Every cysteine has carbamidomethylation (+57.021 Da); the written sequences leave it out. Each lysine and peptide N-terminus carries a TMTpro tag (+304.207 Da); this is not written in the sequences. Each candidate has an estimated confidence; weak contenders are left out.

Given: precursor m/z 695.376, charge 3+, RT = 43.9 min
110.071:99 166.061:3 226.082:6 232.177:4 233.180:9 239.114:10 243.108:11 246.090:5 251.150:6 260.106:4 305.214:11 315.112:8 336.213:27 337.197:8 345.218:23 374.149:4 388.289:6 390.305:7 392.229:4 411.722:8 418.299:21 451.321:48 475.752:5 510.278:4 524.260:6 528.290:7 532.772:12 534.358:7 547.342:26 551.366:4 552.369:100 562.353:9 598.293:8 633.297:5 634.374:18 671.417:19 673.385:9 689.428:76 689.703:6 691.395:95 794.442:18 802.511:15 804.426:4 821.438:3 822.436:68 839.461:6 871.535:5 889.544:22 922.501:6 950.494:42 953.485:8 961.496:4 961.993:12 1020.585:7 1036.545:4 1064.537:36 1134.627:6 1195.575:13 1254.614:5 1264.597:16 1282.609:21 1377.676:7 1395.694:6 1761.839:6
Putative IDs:
  LESGMQNMSIHTK 0.99
PTMs: only the fixed ones; Chemical formula: C76[13C]14H152N20[15N]4O27S2; Measured neutral mass: 2083.106 Da; Residues the ladder does not order: none
Fragment annotation: 451.321 y1, 552.369 y2, 689.428 y3, 345.218 y3++, 802.511 y4, 889.544 y5, 1020.585 y6, 1134.627 y7, 418.299 b1, 547.342 b2, 634.374 b3, 691.395 b4, 822.436 b5, 950.494 b6, 1064.537 b7, 1195.575 b8, 1282.609 b9, 1395.694 b10, 534.358 y2-H2O, 671.417 y3-H2O, 336.213 y3-H2O++, 871.535 y5-H2O, 673.385 b4-H2O, 804.426 b5-H2O, 1264.597 b9-H2O, 1377.676 b10-H2O, 390.305 a1, 794.442 a5, 922.501 a6, 1036.545 a7, 1254.614 a9, 689.703 prec-NH3+++, 239.114 int. HT, 243.108 int. QN, 246.090 int. NM, 251.150 int. IH, 260.106 int. MQ, 374.149 int. MQN, 110.071 imm(H), 305.214 whole tag

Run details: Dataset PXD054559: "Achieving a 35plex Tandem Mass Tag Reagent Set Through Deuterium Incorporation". This sample is of Homo sapiens origin. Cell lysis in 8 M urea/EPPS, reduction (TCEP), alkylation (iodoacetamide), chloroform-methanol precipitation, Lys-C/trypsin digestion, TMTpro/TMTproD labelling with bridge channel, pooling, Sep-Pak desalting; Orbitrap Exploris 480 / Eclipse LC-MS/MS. Conditions of this sample: material: cells. Digestion enzyme: trypsin. Fragmentation used: HCD.